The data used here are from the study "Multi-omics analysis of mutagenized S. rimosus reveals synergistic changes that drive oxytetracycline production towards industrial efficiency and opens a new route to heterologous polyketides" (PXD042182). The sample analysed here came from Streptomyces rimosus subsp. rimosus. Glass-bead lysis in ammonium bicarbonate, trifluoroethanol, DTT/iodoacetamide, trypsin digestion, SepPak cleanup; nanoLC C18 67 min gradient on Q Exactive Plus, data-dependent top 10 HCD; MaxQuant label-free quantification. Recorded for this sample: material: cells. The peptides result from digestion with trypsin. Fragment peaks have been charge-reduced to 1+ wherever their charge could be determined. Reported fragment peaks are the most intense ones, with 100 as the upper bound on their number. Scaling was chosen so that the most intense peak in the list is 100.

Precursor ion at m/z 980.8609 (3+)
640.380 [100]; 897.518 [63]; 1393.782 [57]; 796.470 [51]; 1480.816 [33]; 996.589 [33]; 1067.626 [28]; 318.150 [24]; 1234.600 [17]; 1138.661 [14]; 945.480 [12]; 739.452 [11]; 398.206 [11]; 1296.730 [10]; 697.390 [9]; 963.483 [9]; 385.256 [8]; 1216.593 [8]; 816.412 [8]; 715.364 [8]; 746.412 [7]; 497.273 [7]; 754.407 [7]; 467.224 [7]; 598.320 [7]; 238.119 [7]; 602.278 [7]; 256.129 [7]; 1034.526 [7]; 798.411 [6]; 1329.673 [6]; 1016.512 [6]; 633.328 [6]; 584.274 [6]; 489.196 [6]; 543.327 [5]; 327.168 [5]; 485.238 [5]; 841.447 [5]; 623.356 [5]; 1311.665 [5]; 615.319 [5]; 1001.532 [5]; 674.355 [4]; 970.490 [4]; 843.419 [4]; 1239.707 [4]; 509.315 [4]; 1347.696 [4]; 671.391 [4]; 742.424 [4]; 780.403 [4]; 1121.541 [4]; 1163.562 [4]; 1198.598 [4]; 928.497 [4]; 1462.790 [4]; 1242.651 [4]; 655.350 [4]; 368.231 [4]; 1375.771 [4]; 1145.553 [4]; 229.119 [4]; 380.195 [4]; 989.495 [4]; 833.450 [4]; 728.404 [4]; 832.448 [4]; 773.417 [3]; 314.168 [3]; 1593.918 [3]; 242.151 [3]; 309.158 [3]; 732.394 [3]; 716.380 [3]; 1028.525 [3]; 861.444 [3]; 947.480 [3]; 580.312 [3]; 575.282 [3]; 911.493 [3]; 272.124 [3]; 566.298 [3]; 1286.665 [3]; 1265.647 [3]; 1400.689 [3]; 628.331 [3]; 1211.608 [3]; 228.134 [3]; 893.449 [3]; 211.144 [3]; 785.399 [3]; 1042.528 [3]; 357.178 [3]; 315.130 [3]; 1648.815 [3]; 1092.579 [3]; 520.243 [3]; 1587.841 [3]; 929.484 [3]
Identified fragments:
y3 +PLR 385.256
y5 +SA 543.327
y6 +P 640.380
y7 +V 739.452
y8 +G 796.470
y9 +T 897.518
y10 +V 996.589
y11 +A 1067.626
y12 +A 1138.661
y13 +T 1239.707
y14 +G 1296.730
y15 +P 1393.782
y15^2 697.390
y16 +S 1480.816
b5 489.196
b6 +L 602.278
b7 +L 715.364
b8 +T 816.412
b9 +F 963.483
b10 +A 1034.526
b11 +E 1163.562
b12 +A 1234.600
y3-17 368.231
y6-17 623.356
y15-18 1375.771
y16-17^2 732.394
b6-18 584.274
b10-18 1016.512
b11-18 1145.553
b12-18 1216.593
b13-18 1329.673
internal-PL 211.144
internal-DL 229.119
internal-PGT-18 238.119
internal-AAV 242.151
internal-PGT 256.129
internal-AEA 272.124
internal-AQD 315.130
internal-PGTA 327.168
internal-QDL 357.178
internal-PGTAA 398.206
internal-PGTAAV 497.273
Best hit: SSAQDLLTFAEALISPGTAAVTGVPSAPLR
Reliability: 99%
Modified residues: none
Theoretical neutral mass: 2939.5604 Da
Share of listed intensity explained: 70%
Protein match: D-alanyl-D-alanine-carboxypeptidase/endopeptidase AmpH (ampH2, A0ABY3ZBN5)
Protein positions: 249-278
Organism: Streptomyces rimosus
Measured neutral mass: 2939.561 Da